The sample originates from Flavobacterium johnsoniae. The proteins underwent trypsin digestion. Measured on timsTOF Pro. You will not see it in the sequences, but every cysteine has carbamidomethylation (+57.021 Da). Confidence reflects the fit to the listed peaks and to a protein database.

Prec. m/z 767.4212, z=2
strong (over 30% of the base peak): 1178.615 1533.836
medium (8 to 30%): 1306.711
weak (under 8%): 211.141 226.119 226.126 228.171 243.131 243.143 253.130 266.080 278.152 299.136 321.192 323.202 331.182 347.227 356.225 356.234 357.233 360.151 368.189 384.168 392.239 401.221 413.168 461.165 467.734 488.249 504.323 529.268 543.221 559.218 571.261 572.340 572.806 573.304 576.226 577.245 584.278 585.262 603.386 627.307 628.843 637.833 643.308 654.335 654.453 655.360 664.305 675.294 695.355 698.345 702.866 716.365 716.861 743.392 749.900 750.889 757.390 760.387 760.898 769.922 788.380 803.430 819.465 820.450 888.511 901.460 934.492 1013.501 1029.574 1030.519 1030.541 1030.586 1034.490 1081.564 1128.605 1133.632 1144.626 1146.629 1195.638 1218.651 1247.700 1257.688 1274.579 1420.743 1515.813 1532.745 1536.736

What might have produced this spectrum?
- LNKPFDSEVLLMK 99%

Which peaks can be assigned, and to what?
y2 278.152
b3 356.225
int(KPFD) 488.249
y4 504.323
int(PFDSE) 576.226
y5 603.386
b11 2+ 628.843
int(PFDSEV) 675.294
b6-NH3 698.345
y7 819.465
y8 934.492
b9-NH3 1013.501
b9 1030.519
y9 1081.564
y10 1178.615
y11 1306.711
y12 1420.743
precursor 1533.836

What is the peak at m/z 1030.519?
Ion: b9. m/z: 1030.519. Corresponds to the first 9 residues (LNKPFDSEV), charge 1+.

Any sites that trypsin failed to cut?
There are none.